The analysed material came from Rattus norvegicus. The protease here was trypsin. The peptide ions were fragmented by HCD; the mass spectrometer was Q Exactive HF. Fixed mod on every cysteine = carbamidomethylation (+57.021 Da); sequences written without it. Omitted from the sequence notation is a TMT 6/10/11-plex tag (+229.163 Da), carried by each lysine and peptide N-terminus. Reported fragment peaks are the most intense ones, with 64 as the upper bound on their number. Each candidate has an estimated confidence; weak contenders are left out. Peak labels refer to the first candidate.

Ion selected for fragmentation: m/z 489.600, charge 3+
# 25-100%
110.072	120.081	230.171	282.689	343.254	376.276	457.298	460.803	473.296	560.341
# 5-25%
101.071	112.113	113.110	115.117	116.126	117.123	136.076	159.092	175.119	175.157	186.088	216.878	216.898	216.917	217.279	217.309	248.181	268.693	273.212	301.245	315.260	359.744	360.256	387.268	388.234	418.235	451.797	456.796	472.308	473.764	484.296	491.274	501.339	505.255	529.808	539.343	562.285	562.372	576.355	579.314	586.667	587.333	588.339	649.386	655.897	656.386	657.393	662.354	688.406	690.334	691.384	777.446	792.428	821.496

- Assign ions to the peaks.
  376.276 (y1); 230.171 (intact tag); 649.386 (y3); 562.285 (b4); 690.334 (b5); 101.071 (Imm-Q); 159.092 (Imm-W); 418.235 (b2); 777.446 (y4); 662.354 (a5)

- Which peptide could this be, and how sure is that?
  GMSGQQSWK
Confidence: 0.99
Other contenders: nothing close

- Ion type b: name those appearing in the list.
  b2, b4 and b5.

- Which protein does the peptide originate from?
  Protein transport protein sec16 (Sec16a, A0A8I5ZTA3), residues 778 to 786.